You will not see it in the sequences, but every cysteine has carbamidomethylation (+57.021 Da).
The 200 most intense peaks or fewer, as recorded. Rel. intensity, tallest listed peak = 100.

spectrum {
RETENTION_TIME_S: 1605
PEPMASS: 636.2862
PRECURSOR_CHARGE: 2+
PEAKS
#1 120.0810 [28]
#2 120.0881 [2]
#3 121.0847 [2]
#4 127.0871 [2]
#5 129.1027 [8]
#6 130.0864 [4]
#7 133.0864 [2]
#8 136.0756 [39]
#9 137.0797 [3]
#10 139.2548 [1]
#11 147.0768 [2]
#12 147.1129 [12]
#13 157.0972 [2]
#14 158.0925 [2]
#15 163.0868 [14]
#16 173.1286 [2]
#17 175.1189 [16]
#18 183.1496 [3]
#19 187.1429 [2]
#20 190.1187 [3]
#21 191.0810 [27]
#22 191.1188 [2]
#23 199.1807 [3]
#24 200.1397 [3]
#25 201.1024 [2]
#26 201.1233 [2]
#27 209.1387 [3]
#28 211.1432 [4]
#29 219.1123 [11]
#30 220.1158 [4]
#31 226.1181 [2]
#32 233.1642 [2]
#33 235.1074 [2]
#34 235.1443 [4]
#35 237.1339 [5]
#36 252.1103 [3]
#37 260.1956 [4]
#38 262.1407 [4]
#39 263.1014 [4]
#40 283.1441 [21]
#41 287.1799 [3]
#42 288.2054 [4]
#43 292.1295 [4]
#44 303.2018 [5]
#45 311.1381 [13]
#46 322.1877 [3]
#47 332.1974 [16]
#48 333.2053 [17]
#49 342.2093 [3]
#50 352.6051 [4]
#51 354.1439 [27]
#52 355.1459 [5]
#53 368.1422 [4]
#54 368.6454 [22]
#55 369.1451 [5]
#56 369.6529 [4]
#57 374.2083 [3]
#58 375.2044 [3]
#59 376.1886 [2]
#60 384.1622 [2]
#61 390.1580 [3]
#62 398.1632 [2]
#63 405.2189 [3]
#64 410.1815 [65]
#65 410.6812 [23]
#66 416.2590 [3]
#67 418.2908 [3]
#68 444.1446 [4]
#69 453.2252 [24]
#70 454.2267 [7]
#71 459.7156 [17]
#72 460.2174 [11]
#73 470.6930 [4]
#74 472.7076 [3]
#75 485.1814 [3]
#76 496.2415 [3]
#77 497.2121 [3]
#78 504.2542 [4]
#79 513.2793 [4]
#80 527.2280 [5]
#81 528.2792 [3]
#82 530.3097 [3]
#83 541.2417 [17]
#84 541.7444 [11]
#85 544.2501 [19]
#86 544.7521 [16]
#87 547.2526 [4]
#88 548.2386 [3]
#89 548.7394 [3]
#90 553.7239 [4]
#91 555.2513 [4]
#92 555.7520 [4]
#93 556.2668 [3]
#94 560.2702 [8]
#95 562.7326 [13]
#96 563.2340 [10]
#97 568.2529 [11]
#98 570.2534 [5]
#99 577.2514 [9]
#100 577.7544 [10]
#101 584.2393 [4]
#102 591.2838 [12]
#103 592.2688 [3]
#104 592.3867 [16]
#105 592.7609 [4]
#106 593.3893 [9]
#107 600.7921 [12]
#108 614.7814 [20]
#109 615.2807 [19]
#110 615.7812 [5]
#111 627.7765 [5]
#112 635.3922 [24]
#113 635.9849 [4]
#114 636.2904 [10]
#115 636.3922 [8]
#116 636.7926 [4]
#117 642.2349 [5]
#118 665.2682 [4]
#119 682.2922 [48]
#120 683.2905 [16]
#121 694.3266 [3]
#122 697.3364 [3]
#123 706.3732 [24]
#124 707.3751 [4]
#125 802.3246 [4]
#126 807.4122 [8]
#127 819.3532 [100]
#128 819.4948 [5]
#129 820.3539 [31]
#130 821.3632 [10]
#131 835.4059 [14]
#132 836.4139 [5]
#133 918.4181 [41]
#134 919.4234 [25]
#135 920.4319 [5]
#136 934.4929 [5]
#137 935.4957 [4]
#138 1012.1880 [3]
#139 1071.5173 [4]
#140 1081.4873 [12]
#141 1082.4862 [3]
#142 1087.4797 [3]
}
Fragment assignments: 175.12 (y1 +R), 322.19 (y2 +F), 453.23 (y3 +M), 568.25 (y4 +D), 682.29 (y5 +N), 918.42 (y7 +VH), 459.72 (y7++), 1081.49 (y8 +Y), 541.24 (y8++), 191.08 (b1 +(carb)-F), 354.14 (b2 +Y), 819.35 (b6), 410.18 (b6++), 158.09 (y1-NH3), 665.27 (y5-NH3), 802.32 (b6-NH3), 163.09 (a1), 627.78 (prec-NH3++), 209.14 (int(VH-CO)), 237.13 (int(VH)), 252.11 (int(HN)), 120.08 (imm F), 136.08 (imm Y), 121.08 (imm F iso1), 137.08 (imm Y iso1), 355.15 (b2 iso1), 410.68 (b6++ iso1), 454.23 (y3 iso1), 460.22 (y7++ iso1), 541.74 (y8++ iso1), 683.29 (y5 iso1), 820.35 (b6 iso1), 821.36 (b6 iso2), 919.42 (y7 iso1), 920.43 (y7 iso2), 1082.49 (y8 iso1)
Possible sequences:
#1 (carb)-FYVHNDMFR - 99%
Modified residues: carbamylation on the N-terminus; Precursor error: +2.0 ppm; Share of listed intensity explained: 51%; Cleavages seen: 7 of 8; Protein match: Ras GTPase-activating protein-binding protein 2 (G3BP2, Q9UN86); Location: 124-132; Species: Homo sapiens; Precursor neutral mass: 1270.558 Da; Stretches of unproven order: V3-H4

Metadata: Taxon: Homo sapiens. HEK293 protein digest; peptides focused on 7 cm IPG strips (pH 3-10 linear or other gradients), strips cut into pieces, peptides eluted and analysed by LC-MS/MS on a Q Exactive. The digestion used trypsin. Peptide fragmentation: HCD.